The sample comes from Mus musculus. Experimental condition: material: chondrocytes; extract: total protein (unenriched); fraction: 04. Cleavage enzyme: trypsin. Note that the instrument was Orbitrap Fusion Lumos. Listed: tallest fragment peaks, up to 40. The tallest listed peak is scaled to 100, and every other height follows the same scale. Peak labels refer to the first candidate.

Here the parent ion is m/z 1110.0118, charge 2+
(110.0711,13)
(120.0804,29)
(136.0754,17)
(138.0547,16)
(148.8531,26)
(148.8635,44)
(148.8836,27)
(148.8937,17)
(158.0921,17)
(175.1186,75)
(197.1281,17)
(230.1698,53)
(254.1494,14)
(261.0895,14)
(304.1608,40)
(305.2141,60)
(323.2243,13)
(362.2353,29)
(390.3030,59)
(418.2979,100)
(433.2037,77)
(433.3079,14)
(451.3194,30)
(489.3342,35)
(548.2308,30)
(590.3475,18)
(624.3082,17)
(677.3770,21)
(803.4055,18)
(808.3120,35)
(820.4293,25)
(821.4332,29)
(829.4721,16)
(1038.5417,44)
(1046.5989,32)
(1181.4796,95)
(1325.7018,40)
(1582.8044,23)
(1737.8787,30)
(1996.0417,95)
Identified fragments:
mz,ion
175.1186,y1 +R
304.1608,y2 +E
433.2037,y3 +E
548.2308,y4 +D
808.3120,y6 +ME
1181.4796,y9 +IME
362.2353,b1 +[TMTpro]-G
590.3475,b3 +VE
677.3770,b4 +S
1038.5417,b7 +VFD
158.0921,y1-NH3
433.3079,a2
120.0804,Imm-F
305.2141,whole tag
Suggested sequence: [TMTpro]-GVESVFDIMEMEDEER (confident, 99%)
Mods: a TMTpro tag on the N-terminus; Protein: U5 small nuclear ribonucleoprotein 200 kDa helicase (Snrnp200, Q6P4T2); Taxon: Mus musculus